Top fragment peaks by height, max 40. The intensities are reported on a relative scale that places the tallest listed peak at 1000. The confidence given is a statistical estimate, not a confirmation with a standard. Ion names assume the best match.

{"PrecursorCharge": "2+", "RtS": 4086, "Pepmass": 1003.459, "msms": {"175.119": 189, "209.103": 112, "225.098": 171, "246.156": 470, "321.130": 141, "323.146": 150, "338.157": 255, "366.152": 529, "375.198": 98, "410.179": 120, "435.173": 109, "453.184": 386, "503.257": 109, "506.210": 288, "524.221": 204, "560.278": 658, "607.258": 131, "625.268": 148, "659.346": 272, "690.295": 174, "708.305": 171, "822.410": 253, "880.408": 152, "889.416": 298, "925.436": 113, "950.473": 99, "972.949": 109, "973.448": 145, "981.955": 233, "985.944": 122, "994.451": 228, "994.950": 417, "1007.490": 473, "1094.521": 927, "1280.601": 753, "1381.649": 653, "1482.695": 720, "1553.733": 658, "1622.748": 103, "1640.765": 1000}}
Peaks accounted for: 1640.765 (y16), 1094.521 (y11), 1280.601 (y12), 1482.695 (y14), 560.278 (y6), 1553.733 (y15), 1381.649 (y13), 366.152 (b3), 1007.490 (y10), 246.156 (y2), 994.950 (precursor-NH3++), 453.184 (b4), 889.416 (y17++), 506.210 (b5-H2O), 659.346 (y7), 338.157 (a3), 822.410 (y8), 994.451 (precursor-H2O++), 524.221 (b5), 175.119 (y1), 708.305 (b7-H2O), 225.098 (int HS), 880.408 (y17-H2O++), 625.268 (b6), 607.258 (b6-H2O), 209.103 (int AH), 435.173 (b4-H2O), 503.257 (y5), 1622.748 (y16-H2O), 950.473 (y9), 375.198 (y3)
Call: [+43.0058]-NAHSATTWSGQYVGGAEAR
Reliability: 90%
PTMs: carbamylation on the N-terminus | Intensity explained: 89% | Cleavages seen: 16 of 18 | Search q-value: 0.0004 | From protein: Streptavidin (P22629) | Organism: Streptomyces avidinii | Observed mass: 2004.903 Da | Order not shown by the fragments: N1-A2, G15-A16

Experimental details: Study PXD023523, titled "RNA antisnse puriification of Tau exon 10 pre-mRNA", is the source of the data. The biological material was derived from Homo sapiens. Experimental condition: strain: SH-SY5Y; material: cells; genotype: stably expressing Tau minigene; treatment: Tau minigene pre-mRNA probe pull-down; extract: RNA antisense purification after UV crosslinking. Enzymatic digestion was performed using trypsin. Acquisition details: instrument Q Exactive HF, fragmentation HCD.